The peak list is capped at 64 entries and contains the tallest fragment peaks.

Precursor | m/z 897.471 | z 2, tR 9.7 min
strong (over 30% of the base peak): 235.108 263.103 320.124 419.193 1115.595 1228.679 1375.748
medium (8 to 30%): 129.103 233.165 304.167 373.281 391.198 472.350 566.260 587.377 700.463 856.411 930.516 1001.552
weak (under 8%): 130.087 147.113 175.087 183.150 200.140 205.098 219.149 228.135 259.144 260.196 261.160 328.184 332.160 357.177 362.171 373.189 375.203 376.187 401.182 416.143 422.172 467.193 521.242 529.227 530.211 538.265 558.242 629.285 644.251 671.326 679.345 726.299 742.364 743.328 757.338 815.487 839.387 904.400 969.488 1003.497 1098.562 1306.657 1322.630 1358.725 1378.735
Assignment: DFDVFINADGIDVLIK [fairly high, 85%]
Molecular formula: C83H128N18O26
Theoretical neutral mass: 1792.9247 Da
Matched intensity: 20%
Bond coverage: 7 of 15
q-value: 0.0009
Observed mass: 1792.927 Da
Stretches of unproven order: D1-F2, D3-G10
Labelled peaks:
y1-H2O	129.103
y1-NH3	130.087
y1	147.113
a2	235.108
y2	260.196
b2	263.103
y3	373.281
y4	472.350
y5	587.377
y6	700.463

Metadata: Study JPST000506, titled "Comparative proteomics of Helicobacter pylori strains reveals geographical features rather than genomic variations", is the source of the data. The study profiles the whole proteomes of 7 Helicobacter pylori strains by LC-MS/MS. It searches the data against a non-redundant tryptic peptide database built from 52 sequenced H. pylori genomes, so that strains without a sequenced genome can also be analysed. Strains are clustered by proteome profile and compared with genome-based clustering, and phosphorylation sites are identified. Proteolysis: trypsin.